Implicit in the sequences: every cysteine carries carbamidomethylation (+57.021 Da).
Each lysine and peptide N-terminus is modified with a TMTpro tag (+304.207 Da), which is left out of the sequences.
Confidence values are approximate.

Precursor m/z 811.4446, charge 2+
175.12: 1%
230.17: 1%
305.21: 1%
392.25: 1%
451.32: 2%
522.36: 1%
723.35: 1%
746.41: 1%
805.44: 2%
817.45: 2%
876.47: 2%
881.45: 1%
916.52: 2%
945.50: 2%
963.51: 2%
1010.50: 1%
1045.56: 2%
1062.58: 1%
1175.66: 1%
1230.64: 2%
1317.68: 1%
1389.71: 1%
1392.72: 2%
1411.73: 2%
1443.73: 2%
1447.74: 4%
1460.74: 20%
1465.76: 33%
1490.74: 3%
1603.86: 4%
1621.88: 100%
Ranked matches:
  SGQEVASVIQSGR 90%
Modifications: only the fixed ones
Molecular formula: C61[13C]7H117N19[15N]2O24
Calculated mass: 1620.8756 Da
Precursor mass error: -0.6 ppm
Cleavages seen: 9 of 12
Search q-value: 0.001
Protein match: Transmembrane and coiled-coil domain family 1 (Tmcc1, D3ZH14)
Position in protein: 141-153
Peak assignments: 175.12: y1, 305.21: intact tag, 392.25: b1, 746.41: y7, 805.44: b5, 817.45: y8, 876.47: b6, 916.52: y9, 945.50: b7-18, 963.51: b7, 1045.56: y10, 1062.58: b8, 1175.66: b9, 1230.64: y12, 1621.88: prec

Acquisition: The sample under study is from Rattus norvegicus. Proteolysis was carried out with trypsin. Run on Q Exactive HF.